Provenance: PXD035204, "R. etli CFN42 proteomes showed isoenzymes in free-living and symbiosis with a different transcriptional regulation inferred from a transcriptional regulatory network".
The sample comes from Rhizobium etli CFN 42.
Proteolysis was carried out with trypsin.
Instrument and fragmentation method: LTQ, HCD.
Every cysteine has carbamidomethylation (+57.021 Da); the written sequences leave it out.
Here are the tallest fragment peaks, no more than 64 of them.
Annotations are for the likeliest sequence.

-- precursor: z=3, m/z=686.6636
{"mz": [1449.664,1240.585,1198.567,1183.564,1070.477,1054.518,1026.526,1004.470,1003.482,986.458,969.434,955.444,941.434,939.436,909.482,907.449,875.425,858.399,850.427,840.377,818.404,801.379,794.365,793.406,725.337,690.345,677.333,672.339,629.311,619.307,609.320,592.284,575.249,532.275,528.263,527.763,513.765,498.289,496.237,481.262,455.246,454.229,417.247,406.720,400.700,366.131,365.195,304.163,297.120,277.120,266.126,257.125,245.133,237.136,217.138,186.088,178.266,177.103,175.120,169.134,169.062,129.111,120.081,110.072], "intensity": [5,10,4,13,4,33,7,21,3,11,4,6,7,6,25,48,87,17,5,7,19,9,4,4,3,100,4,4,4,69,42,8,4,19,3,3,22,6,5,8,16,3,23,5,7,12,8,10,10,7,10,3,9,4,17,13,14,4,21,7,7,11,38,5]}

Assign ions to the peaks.
175.120: y1+
304.163: y2+
417.247: y3+
532.275: y4+
619.307: y5+
690.345: y6+
818.404: y7+
875.425: y8+
1004.470: y9+
1449.664: y14+
725.337: y14++
245.133: b2+
481.262: b4+
609.320: b5+
793.406: b7+
850.427: b8+
907.449: b9+
454.229: b9++
1054.518: b10+
527.763: b10++
1183.564: b11+
592.284: b11++
1240.585: b12+
672.339: y6-H2O+
801.379: y7-NH3+
400.700: y7-H2O++
858.399: y8-NH3+
986.458: y9-H2O+
217.138: a2+
1026.526: a10+
186.088: GQ internal
237.136: VH internal
257.125: GQA internal
266.126: HQ internal
277.120: FQ[+0.9840] internal
365.195: VHQ internal
496.237: MVHQ internal
575.249: PSGGFQ[+0.9840] internal
110.072: immonium H
120.081: immonium F
528.263: b10++ isotope

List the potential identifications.
IMVHQPSGGFQ[+0.9840]GQASDIER
Reliability: 0.99